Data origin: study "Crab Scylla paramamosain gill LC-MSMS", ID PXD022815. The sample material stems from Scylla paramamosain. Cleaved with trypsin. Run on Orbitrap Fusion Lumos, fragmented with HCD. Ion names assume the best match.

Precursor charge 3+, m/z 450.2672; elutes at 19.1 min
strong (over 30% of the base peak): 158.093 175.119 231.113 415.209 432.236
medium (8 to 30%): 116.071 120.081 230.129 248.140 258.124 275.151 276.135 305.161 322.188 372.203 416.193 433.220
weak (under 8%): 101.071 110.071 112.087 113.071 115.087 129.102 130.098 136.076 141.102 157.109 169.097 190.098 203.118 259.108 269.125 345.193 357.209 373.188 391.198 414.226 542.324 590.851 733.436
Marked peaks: 175.119 = y(1); 733.436 = y(7); 542.324 = y(10)++; 590.851 = y(11)++; 169.097 = b(2); 357.209 = b(7)++; 157.109 = y(1)-H2O; 158.093 = y(1)-NH3; 248.140 = b(3)-H2O; 345.193 = b(4)-H2O; 141.102 = a(2); 112.087 = immonium R-NH3
Proposed sequence: APPPPRPAPPPVR
Chance of being right: 90%
PTMs: none; Chemical formula: C63H101N19O14; Calculated monoisotopic mass: 1347.7775 Da; Precursor error: +1.7 ppm; Bonds covered: 5 of 12; From protein: Uncharacterized protein (O3P69_012232, A0AAW0TDN6); Taxon: Scylla paramamosain; Precursor neutral mass: 1347.780 Da; Residues whose order the peaks leave open: A1-P2, P4-R6, A8-V12